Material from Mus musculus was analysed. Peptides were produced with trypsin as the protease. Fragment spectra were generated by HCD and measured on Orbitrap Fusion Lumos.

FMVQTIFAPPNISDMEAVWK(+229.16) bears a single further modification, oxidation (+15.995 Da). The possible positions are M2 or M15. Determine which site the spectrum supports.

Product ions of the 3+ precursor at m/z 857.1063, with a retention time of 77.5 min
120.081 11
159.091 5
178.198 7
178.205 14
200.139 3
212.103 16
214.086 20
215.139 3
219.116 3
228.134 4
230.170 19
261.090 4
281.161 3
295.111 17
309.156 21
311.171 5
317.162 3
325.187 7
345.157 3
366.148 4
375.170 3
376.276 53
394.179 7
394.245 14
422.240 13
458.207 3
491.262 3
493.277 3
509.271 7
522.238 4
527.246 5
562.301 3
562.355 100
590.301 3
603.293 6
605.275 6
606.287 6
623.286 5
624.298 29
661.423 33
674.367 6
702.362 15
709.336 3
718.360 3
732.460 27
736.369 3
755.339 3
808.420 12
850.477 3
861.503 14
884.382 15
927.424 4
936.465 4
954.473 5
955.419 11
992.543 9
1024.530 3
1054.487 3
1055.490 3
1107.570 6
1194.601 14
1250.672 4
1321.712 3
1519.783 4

There is a fit between b2 at 295.111, y12 2+ at 808.420 and y8 at 1194.601 and M2, and none between b2 at 295.111, y12 2+ at 808.420 and y8 at 1194.601 and M15. Site = M2; peptide = FM(+15.99)VQTIFAPPNISDMEAVWK(+229.16).

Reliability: 0.99
Ion assignments: y2 (562.355) | y1 (376.276) | y3 (661.423) | PPNISD internal (624.298) | y4 (732.460) | PPN internal (309.156) | whole tag (230.170) | b2 (295.111) | PN internal (212.103) | y10-H2O 2+ (702.362) | y8 (1194.601) | y5 (861.503) | PPNI internal (422.240) | y12 2+ (808.420) | immonium F (120.081) | y6 (992.543) | b3 (394.179) | PPNIS internal (509.271) | PNI internal (325.187) | y7 (1107.570) | b5-H2O (605.275) | b8 (954.473) | PNISD internal (527.246) | immonium W (159.091) | b5 (623.286) | ME internal (261.090) | b8-H2O (936.465) | b4 (522.238) | VQ internal (228.134) | M(+15.99)VQ internal (375.170) | TI internal (215.139) | VQ-CO internal (200.139) | b6-H2O (718.360) | y16 2+ (1024.530) | b6 (736.369)